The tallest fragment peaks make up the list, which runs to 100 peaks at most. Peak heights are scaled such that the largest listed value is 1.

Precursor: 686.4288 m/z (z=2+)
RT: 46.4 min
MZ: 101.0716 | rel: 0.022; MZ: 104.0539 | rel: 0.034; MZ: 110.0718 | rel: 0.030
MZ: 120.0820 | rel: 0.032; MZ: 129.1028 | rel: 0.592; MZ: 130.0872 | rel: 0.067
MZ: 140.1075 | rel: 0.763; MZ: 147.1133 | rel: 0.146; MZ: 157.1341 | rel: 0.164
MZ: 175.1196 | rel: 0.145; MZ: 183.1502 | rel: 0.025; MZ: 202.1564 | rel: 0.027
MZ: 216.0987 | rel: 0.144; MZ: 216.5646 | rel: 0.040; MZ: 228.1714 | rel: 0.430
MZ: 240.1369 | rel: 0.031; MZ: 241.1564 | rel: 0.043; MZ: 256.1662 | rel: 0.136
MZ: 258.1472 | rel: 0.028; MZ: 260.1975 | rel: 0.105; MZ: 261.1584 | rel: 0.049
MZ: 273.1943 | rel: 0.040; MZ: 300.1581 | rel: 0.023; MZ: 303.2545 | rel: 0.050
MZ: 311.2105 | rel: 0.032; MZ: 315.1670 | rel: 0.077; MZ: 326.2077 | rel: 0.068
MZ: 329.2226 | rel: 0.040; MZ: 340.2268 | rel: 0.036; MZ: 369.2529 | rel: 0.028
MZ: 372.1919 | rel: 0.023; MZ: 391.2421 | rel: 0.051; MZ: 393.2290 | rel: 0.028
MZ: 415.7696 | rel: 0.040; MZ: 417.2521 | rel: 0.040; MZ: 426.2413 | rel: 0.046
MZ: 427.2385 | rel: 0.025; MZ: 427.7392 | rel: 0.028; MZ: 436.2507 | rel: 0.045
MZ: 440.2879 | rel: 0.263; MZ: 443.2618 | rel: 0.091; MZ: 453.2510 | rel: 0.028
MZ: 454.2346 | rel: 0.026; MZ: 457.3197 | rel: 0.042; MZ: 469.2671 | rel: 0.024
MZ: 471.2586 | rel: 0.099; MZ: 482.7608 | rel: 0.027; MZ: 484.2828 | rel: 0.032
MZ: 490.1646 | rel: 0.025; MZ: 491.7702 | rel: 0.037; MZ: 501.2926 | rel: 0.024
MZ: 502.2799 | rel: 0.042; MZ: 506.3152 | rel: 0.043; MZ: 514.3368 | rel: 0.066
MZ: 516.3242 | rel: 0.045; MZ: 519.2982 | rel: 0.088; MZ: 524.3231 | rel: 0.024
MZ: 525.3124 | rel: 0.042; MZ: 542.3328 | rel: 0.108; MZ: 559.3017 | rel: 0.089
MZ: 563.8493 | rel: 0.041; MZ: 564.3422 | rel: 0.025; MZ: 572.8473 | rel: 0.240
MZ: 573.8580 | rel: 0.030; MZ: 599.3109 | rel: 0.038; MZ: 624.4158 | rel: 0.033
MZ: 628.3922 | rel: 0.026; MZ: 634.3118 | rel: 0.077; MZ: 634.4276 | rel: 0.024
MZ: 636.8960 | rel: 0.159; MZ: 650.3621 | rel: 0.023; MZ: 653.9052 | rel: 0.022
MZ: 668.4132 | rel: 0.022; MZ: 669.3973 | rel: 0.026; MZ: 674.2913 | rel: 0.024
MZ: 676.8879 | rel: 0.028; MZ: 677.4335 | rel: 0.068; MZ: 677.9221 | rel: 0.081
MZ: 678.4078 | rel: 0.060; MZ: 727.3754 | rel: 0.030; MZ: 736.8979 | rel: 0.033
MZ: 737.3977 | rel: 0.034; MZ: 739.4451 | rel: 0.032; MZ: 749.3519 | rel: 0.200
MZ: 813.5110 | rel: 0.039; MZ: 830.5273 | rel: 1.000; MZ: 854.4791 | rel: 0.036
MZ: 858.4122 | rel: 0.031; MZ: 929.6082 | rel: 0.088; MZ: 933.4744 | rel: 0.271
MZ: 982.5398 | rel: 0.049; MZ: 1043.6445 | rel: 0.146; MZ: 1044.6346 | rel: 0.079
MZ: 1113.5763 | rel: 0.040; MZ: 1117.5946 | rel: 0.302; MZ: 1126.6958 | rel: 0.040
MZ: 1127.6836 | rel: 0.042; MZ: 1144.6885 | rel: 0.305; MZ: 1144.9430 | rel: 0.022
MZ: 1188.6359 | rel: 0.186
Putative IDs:
- VKTNVPVKLFAR: 0.99
PTMs: none
Error: +2.4 ppm
Bonds covered: 9 of 11
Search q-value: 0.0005
From protein: RNA-binding protein Raly (RALY, Q9UKM9)
Measured neutral mass: 1370.843 Da
Stretches of unproven order: P6-K8
Explained peaks: 830.53 is y_7, 228.17 is b_2, 1144.69 is y_10, 572.85 is y_10++, 636.90 is y_11++, 1043.64 is y_9, 175.12 is y_1, 542.33 is b_5, 443.26 is b_4, 929.61 is y_8, 677.92 is p-NH3++, 315.17 is int TNV, 677.43 is p-H2O++, 514.34 is a_5, 426.24 is b_4-NH3, 506.32 is y_4, 525.31 is b_5-NH3, 563.85 is b_10++, 1126.70 is b_10, 329.22 is b_3, 415.77 is y_7++, 813.51 is y_7-NH3, 120.08 is imm F, 311.21 is b_3-H2O, 393.23 is y_3, 628.39 is y_11-NH3++, 564.34 is y_10-NH3++, 524.32 is b_5-H2O

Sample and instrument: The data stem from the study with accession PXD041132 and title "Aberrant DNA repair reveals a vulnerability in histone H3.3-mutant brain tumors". Source organism: Homo sapiens. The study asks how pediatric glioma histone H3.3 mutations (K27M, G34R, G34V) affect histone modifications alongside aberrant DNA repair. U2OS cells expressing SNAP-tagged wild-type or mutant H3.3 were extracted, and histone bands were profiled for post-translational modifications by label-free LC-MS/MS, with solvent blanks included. Recorded for this sample: strain: U2OS; material: cells (histone gel bands from total extract). Proteolysis: trypsin. Spectra were acquired by HCD fragmentation; the instrument was Q Exactive HF.